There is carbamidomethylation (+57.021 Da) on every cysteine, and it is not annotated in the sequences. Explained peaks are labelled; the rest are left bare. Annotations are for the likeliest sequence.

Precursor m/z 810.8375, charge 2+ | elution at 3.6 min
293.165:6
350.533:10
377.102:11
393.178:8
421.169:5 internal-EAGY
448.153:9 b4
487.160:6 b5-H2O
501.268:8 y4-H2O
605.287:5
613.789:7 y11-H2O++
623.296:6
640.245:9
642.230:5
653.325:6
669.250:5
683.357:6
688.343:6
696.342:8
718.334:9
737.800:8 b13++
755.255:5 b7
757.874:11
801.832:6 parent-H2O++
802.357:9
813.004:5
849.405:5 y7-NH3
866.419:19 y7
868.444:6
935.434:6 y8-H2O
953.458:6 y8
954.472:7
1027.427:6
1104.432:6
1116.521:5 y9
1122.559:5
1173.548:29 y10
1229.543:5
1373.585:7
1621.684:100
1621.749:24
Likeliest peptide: SCEAGYSPSYKEDK
Confidence: 0.90
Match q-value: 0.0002; Species: Mus musculus

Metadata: The material is from Mus musculus. Sample details: material: sperm; genotype: wild type; extract: urea lysate, trypsin digest. The protease used was trypsin. Run on timsTOF Pro.